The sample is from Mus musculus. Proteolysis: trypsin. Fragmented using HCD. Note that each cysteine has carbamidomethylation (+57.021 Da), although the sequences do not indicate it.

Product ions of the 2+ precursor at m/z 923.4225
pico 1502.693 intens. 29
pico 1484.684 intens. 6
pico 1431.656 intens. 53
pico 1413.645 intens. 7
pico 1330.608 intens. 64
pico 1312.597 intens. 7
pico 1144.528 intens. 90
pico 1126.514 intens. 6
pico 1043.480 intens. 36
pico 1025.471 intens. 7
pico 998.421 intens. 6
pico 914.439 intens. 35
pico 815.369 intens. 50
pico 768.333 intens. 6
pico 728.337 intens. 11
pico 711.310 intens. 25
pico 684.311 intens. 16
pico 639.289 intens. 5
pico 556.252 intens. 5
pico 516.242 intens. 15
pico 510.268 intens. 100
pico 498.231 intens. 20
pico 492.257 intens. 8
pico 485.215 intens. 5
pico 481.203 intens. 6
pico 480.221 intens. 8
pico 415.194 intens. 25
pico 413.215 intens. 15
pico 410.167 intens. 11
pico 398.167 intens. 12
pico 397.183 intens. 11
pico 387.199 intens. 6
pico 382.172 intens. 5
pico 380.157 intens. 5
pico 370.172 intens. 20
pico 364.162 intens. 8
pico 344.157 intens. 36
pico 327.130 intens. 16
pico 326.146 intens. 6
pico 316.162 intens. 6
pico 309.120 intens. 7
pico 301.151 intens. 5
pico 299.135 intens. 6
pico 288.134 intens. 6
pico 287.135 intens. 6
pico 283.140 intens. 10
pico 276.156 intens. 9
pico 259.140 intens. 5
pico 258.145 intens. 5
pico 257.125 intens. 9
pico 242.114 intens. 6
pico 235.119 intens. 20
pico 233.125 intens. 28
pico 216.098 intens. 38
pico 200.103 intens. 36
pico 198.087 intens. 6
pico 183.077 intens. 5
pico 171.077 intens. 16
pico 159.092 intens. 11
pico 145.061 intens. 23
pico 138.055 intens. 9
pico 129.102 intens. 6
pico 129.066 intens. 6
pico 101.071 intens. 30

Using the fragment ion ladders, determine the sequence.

The precursor m/z of 923.4225 at charge 2+ translates to a neutral mass of 1844.830 Da.

With water plus a proton (19.018) as the starting point, the y ladder from the C-terminus reads:
y2 276.156: +257.138 = a gap that may be E + K, or R + T (this step gives no order)
y3 413.215: +137.059 = H
y4 510.268: +97.053 = P
y ion 728.337: +218.069 = a gap that may be A + M(+15.99), or M + S (this step gives no order)
y ion 815.369: +87.032 = S
y ion 914.439: +99.070 = V
y ion 1043.480: +129.041 = E
y ion 1144.528: +101.048 = T
y ion 1330.608: +186.080 = W
y ion 1431.656: +101.048 = T
y ion 1502.693: +71.037 = A
Subtract the last y ion from the whole peptide (MH+): 343.14 = residues not identified by this step

The b ions, taken from the N-terminus, build up from a proton (1.007):
b2 145.061: +144.054 = a gap that may be G + S (this step gives no order)
b3 216.098: +71.037 = A
b4 344.157: +128.059 = Q
b5 415.194: +71.037 = A
b6 516.242: +101.048 = T

Sequence with mass gaps: [144.054 Da]AQATWTEVS[218.069 Da]PH[257.138 Da].

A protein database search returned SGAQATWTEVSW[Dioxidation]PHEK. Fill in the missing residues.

SG accounts for the 144.054 gap (calc. 144.053).
W[Dioxidation] accounts for the 218.069 gap (calc. 218.069).
EK accounts for the 257.138 gap (calc. 257.138).
Calculated mass 1844.833 Da; observed 1844.830 Da.

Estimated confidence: 90%
Fragment annotation: {"Imm-Q": 101.071, "GA internal": 129.066, "y1-H2O": 129.102, "b2": 145.061, "Imm-W": 159.092, "b3-H2O": 198.087, "AQ internal": 200.103, "b3": 216.098, "PH internal": 235.119, "GAQ internal": 257.125, "y2-H2O": 258.145, "y2": 276.156, "QAT-H2O internal": 283.140, "TW internal": 288.134, "QAT internal": 301.151, "a4": 316.162, "b4-H2O": 326.146, "b4-NH3": 327.130, "b4": 344.157, "PHE internal": 364.162, "a5": 387.199, "b5-H2O": 397.183, "b5-NH3": 398.167, "y3": 413.215, "b5": 415.194, "y4-H2O": 492.257, "b6-H2O": 498.231, "y4": 510.268, "b6": 516.242, "b7-H2O": 684.311, "y5-NH3": 711.310, "y5": 728.337, "y6": 815.369, "y7": 914.439, "y8-H2O": 1025.471, "y8": 1043.480, "y9-H2O": 1126.514, "y9": 1144.528, "y10-H2O": 1312.597, "y10": 1330.608, "y11-H2O": 1413.645, "y11": 1431.656, "y12-H2O": 1484.684, "y12": 1502.693}